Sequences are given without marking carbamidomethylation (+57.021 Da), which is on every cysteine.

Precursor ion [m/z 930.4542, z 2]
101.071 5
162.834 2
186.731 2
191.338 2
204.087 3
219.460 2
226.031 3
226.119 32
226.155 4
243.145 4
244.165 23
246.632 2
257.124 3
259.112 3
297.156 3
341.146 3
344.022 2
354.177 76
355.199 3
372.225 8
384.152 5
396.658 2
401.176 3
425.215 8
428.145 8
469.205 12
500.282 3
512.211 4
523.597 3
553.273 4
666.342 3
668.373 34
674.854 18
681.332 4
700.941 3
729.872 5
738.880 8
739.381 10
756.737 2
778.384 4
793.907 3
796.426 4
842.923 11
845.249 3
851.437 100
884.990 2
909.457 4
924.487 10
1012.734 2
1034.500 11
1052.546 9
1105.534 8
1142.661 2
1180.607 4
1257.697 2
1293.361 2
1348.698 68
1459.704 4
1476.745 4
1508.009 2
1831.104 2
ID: (carb)-DPQQPAQQQQPAQQPK
Conf.: firm
Mods: carbamylation on the N-terminus
Molecular formula: C77H122N26O28
Monoisotopic mass: 1858.8922 Da
Precursor error: +0.9 ppm
Cleavages seen: 11 of 15
Source protein: Cyclin-K (CCNK, O75909)
Taxon: Homo sapiens
Precursor neutral mass: 1858.894 Da
Residues whose order the peaks leave open: P2-Q3, P5-A6, P11-A12, P15-K16
Fragment assignments: 101.071 [imm. Q], 226.119 [internal PQ], 226.155 [y2-18], 244.165 [y2], 257.124 [internal QQ], 297.156 [internal QPA], 354.177 [internal PQQ], 355.199 [y3-17], 372.225 [y3], 384.152 [b3], 425.215 [internal QQPA], 500.282 [y4], 512.211 [b4], 553.273 [internal PAQQQ], 666.342 [y12-17^2+], 668.373 [y6], 674.854 [y12^2+], 681.332 [internal PAQQQQ], 738.880 [y13^2+], 739.381 [y13^2+ iso1], 796.426 [y7], 842.923 [y15-17^2+], 851.437 [y15^2+], 924.487 [y8], 1052.546 [y9], 1180.607 [y10], 1348.698 [y12], 1476.745 [y13]

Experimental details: Material from Homo sapiens was analysed. Recorded for this sample: material: cells; strain: 143B.TK- and its rho0 derivative (mixed); method: SILAC labelling, Q Exactive; silac mix: rho0 cells versus parental 143B.TK- cells. The protein sample was treated with trypsin for digestion. Fragmentation method: HCD.